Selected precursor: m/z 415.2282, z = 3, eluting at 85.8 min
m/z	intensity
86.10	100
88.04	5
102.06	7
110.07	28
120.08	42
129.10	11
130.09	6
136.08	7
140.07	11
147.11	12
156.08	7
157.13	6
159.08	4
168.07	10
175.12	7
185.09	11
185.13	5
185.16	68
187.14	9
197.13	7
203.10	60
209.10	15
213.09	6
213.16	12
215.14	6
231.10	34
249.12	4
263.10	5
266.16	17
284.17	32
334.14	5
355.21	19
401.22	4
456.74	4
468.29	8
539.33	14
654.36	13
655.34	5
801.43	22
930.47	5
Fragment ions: 147.11 y1 +K, 284.17 y2 +H, 355.21 y3 +A, 468.29 y4 +L, 539.33 y5 +A, 654.36 y6 +D, 801.43 y7 +F, 401.22 y7^2, 930.47 y8 +E, 213.16 b2 +VI, 129.10 y1-H2O, 130.09 y1-NH3, 266.16 y2-H2O, 456.74 y8-H2O^2, 185.16 a2, 157.13 int(AL-CO), 185.13 int(AL), 187.14 int(IT-CO), 197.13 int(IT-H2O), 203.10 int(TE-CO), 209.10 int(AH), 213.09 int(TE-H2O), 215.14 int(IT), 231.10 int(TE), 263.10 int(FD), 334.14 int(FDA), 86.10 Imm-L/I, 88.04 Imm-D, 102.06 Imm-E, 110.07 Imm-H, 120.08 Imm-F
Proposed peptide: VITEFDALAHK
Posterior probability: 99%
Also possible: none close
Theoretical neutral mass: 1242.6608 Da
Error: +1.6 ppm
Share of listed intensity explained: 90%
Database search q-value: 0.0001
From protein: SH3 domain-containing protein (CELE_F49E2.2, A6ZJ46)
Residues: 156-166
Order not fixed by the main ion series: V1-I2

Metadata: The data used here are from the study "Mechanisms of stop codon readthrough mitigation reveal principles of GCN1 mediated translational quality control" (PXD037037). The study's record names Caenorhabditis elegans and Homo sapiens. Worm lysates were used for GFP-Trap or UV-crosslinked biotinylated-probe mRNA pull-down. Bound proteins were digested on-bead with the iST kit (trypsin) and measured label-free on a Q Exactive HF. Digestion protease: trypsin. MS/MS on Q Exactive HF, fragmentation by HCD.